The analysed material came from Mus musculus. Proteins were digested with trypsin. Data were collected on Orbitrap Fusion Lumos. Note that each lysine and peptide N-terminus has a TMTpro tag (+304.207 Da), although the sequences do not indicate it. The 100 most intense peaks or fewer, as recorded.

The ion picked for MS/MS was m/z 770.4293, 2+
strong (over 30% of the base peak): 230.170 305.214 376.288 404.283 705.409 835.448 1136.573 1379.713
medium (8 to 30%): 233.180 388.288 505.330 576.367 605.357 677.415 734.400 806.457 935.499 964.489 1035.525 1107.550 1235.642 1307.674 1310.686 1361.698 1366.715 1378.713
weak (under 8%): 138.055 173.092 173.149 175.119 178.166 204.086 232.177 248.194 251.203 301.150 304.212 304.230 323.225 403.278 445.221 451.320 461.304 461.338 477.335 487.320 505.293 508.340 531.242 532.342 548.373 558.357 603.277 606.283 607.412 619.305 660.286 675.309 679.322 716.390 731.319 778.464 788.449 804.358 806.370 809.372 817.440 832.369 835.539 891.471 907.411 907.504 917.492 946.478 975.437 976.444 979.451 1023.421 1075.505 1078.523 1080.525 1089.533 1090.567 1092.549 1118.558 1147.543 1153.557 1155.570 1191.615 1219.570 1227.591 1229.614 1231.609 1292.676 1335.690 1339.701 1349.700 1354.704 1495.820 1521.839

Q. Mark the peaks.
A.
ion	m/z
y1 +K	451.320
y2 +G	508.340
y3 +N(-17.03)	605.357
y4 +E	734.400
y5 +T	835.448
y6 +E	964.489
y7 +A	1035.525
y8 +T	1136.573
b1 +V	404.283
b2 +T	505.330
b3 +A	576.367
b4 +E	705.409
b5 +T	806.457
b6 +E	935.499
b8 +N(-17.03)G	1089.533
y4-H2O	716.390
y5-H2O	817.440
y6-H2O	946.478
y8-H2O	1118.558
b2-H2O	487.320
b3-H2O	558.357
b5-H2O	788.449
b6-H2O	917.492
a1	376.288
a2	477.335
a3	548.373
a4	677.415
a5	778.464
a6	907.504
int TA	173.092
whole tag	305.214

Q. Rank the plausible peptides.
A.
  VTAETEN(-17.03)GK: 0.90

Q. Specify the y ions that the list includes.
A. y1, y2, y3, y4, y5, y6, y7 and y8.